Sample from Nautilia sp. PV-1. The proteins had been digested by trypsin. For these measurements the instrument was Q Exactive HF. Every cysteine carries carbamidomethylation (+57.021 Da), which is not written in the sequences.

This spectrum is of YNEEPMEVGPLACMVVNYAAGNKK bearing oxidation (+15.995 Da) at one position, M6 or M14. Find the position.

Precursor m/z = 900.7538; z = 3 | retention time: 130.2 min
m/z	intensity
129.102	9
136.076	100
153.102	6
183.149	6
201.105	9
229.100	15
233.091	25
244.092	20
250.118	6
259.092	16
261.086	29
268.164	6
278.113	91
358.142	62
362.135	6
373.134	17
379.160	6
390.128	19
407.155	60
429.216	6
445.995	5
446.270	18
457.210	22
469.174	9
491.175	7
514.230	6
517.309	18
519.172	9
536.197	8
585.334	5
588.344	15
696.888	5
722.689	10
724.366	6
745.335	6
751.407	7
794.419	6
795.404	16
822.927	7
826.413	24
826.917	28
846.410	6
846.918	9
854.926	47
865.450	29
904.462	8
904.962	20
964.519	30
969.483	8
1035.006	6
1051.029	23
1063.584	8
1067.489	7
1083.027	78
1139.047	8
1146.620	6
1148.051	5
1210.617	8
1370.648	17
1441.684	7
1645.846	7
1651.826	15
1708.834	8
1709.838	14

When tested against y_15++ at 826.413, y_16++ at 854.926 and y_12 at 1370.648, the placement at M14 holds and the placement at M6 does not. Position of the modification: M14. Written out: YNEEPMEVGPLACM(ox)VVNYAAGNKK.

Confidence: 99%
Interpreted peaks: 129.10 (y_1-H2O) | 136.08 (immonium Y) | 201.11 (int(PM-CO)) | 229.10 (int(PM)) | 244.09 (int(NE)) | 250.12 (a_2) | 259.09 (int(EE)) | 261.09 (b_2-NH3) | 268.16 (int(GPL)) | 278.11 (b_2) | 358.14 (int(EPM)) | 373.13 (int(NEE)) | 379.16 (a_3) | 390.13 (b_3-NH3) | 407.16 (b_3) | 446.27 (y_4) | 457.21 (int(PMEV)) | 514.23 (int(PMEVG)) | 517.31 (y_5) | 519.17 (b_4-NH3) | 536.20 (b_4) | 588.34 (y_6) | 751.41 (y_7) | 794.42 (y_15-CH4SO++) | 822.93 (y_16-CH4SO++) | 826.41 (y_15++) | 826.92 (y_15++ 13C) | 846.41 (y_16-NH3++) | 846.92 (y_16-NH3++ 13C) | 854.93 (y_16++) | 865.45 (y_8) | 904.46 (y_17++) | 964.52 (y_9) | 1051.03 (y_20-CH4SO++) | 1063.58 (y_10) | 1083.03 (y_20++) | 1146.62 (y_11-CH4SO) | 1210.62 (y_11) | 1370.65 (y_12) | 1441.68 (y_13) | 1651.83 (y_15) | 1708.83 (y_16) | 1709.84 (y_16 13C)